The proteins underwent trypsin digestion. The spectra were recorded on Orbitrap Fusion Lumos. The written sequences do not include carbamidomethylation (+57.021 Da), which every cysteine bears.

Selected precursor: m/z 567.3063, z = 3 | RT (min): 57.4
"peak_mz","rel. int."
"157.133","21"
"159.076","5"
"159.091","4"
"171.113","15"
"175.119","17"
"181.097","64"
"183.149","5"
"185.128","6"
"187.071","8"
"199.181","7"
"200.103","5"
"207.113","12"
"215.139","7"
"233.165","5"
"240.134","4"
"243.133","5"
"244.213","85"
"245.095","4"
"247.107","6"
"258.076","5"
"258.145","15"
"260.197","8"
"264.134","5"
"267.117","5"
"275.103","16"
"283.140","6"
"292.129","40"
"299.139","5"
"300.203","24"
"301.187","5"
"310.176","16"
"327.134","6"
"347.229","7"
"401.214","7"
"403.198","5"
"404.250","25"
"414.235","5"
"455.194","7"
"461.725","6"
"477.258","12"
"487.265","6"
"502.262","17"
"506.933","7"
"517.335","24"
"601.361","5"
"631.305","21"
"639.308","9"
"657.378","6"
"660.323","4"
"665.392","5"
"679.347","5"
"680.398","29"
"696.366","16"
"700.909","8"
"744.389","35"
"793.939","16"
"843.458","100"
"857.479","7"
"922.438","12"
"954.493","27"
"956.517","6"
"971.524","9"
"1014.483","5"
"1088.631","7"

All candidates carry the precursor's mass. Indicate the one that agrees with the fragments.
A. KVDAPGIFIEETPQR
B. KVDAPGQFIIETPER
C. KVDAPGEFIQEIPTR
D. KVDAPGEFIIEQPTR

B - KVDAPGQFIIETPER.

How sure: confident
Fragment matches:
* 175.119 = y1
* 401.214 = y3
* 502.262 = y4
* 631.305 = y5
* 744.389 = y6
* 857.479 = y7
* 414.235 = b4
* 696.366 = b7
* 956.517 = b9